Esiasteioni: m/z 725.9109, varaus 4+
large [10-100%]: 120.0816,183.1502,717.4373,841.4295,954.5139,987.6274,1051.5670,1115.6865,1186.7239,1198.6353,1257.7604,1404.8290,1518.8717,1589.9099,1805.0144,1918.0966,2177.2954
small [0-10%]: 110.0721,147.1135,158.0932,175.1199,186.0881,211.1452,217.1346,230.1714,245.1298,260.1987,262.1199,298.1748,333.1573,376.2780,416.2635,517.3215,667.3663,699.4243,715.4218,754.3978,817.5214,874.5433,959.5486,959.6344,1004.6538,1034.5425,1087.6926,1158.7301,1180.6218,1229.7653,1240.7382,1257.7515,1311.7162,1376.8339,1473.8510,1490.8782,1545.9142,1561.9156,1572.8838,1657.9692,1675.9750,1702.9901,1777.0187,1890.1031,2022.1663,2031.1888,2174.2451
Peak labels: 175.1199: y1, 416.2635: y4, 667.3663: y6, 754.3978: y7, 841.4295: y8, 954.5139: y9, 1051.5670: y10, 1198.6353: y11, 1311.7162: y12, 817.5214: b3, 874.5433: b4, 987.6274: b5, 1115.6865: b6, 1186.7239: b7, 1257.7604: b8, 1404.8290: b9, 1518.8717: b10, 1589.9099: b11, 1702.9901: b12, 158.0932: y1-NH3, 1034.5425: y10-NH3, 1180.6218: y11-H2O, 1240.7382: b8-NH3, 1572.8838: b11-NH3, 959.6344: a5, 1087.6926: a6, 1158.7301: a7, 1229.7653: a8, 1376.8339: a9, 1490.8782: a10, 1561.9156: a11, 183.1502: int(PI-CO), 186.0881: int(NA), 211.1452: int(PI), 217.1346: int(FP-CO), 245.1298: int(FP), 262.1199: int(FN), 298.1748: int(PIS), 333.1573: int(AFN), 110.0721: immonium H, 120.0816: immonium F, 230.1714: tag ion
Possible peptides:
* [TMT6plex]-K[TMT6plex]TEGLQAAFNAIFPISSHNGLAR	99%
Modifications: a TMT 6/10/11-plex tag on the N-terminus and a TMT 6/10/11-plex tag on K1
Intensity explained: 87%
Bond coverage: 17 of 22
Organism: Cupriavidus necator
Observed mass: 2899.614 Da

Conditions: Taxonomy: Cupriavidus necator H16. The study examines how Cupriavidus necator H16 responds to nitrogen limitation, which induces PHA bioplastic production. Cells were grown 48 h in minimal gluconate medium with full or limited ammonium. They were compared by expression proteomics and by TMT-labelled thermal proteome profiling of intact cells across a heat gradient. Cleavage enzyme: trypsin. Acquired on Q Exactive. Peaks come from MaxQuant's processed lists, in which most multiply charged fragments are given as 1+.